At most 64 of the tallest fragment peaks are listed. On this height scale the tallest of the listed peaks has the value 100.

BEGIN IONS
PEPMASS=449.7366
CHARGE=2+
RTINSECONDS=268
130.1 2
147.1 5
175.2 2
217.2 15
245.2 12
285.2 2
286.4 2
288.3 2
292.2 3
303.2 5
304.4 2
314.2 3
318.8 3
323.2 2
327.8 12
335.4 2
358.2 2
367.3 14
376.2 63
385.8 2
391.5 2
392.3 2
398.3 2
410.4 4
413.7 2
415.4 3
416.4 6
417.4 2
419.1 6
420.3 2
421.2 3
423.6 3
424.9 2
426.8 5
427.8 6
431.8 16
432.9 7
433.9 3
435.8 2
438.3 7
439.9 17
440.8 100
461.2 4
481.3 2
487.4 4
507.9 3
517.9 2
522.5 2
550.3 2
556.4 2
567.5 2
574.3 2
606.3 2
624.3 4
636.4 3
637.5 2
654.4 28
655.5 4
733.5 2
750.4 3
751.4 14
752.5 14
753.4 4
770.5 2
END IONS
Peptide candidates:
1. FPSEYKK, probability 0.99
Modifications: none; Mass error: -1.1 ppm; Intensity explained: 63%; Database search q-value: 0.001; Observed mass: 897.459 Da; Stretches of unproven order: S3-E4
Fragment matches:
147.1 y1
217.2 a2
245.2 b2
314.2 b3-H2O
327.8 y5²⁺
367.3 y6-H2O²⁺
376.2 y6²⁺
421.2 y3-NH3
438.3 y3
440.8 precursor-H2O²⁺
461.2 b4
550.3 y4-NH3
624.3 b5
636.4 y5-H2O
654.4 y5
655.5 y5 13C
751.4 y6

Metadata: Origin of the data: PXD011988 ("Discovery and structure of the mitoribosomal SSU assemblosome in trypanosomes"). Species of origin: Trypanosoma brucei brucei TREU927. Conditions of this sample: strain: TREU927; material: affinity-purified mitoribosomal small subunit assembly intermediate. The enzyme used for digestion was trypsin. For these measurements the instrument was LTQ Orbitrap Elite. MS2 resolution: low (0.5 m/z tolerance).